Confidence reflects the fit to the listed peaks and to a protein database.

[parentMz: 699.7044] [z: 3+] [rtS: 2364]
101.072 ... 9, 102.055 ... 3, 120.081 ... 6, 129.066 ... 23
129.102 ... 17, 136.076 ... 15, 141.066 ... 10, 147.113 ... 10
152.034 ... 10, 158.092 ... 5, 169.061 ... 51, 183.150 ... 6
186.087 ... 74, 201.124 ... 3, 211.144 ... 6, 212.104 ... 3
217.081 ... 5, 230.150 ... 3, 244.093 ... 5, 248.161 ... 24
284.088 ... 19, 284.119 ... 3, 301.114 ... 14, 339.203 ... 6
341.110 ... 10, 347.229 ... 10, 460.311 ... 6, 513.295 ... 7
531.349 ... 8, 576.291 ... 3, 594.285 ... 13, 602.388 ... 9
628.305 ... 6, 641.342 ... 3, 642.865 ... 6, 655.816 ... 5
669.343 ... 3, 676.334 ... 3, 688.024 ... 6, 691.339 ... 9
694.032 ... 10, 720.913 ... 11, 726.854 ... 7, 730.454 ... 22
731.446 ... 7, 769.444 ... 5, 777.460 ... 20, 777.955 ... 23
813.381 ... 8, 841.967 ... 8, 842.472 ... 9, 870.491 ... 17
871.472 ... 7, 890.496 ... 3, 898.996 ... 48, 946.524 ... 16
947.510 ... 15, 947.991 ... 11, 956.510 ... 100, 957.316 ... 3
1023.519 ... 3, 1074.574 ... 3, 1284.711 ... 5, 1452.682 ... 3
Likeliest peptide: GQDGGELRPLQSEGAAALVTK (99%)
Mods: none
Elemental formula: C88H149N27O32
Calculated monoisotopic mass: 2096.0862 Da
From protein: Prolyl hydroxylase EGLN2 (EGLN2, Q96KS0)
Location: 82-102
Protein's organism: Homo sapiens
Neutral mass: 2096.091 Da
Order not shown by the fragments: G1-Q2, P9-L10, S12-E13, G14-A15
Fragment ions: 147.113 = y1 +K | 248.161 = y2 +T | 347.229 = y3 +V | 460.311 = y4 +L | 531.349 = y5 +A | 602.388 = y6 +A | 730.454 = y8 +GA | 946.524 = y10 +SE | 1074.574 = y11 +Q | 1284.711 = y13 +PL | 642.865 = y13^2 | 720.913 = y14^2 +R | 777.460 = y15^2 +L | 841.967 = y16^2 +E | 870.491 = y17^2 +G | 898.996 = y18^2 +G | 956.510 = y19^2 +D | 186.087 = b2 +GQ | 301.114 = b3 +D | 813.381 = b8 | 1023.519 = b10 +PL | 576.291 = b11^2 +Q | 129.102 = y1-H2O | 230.150 = y2-H2O | 842.472 = y9-NH3 | 890.496 = y18-NH3^2 | 947.510 = y19-H2O^2 | 947.991 = y19-NH3^2 | 169.061 = b2-NH3 | 284.088 = b3-NH3 | 341.110 = b4-NH3 | 158.092 = a2 | 694.032 = parent-NH3^3 | 129.066 = int GA | 183.150 = int PL-CO | 201.124 = int VT | 211.144 = int PL | 217.081 = int SE | 244.093 = int QD | 339.203 = int PLQ | 101.072 = imm(Q) | 102.055 = imm(E) | 777.955 = y15^2 13C

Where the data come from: The material is from Homo sapiens. Frag. method: HCD.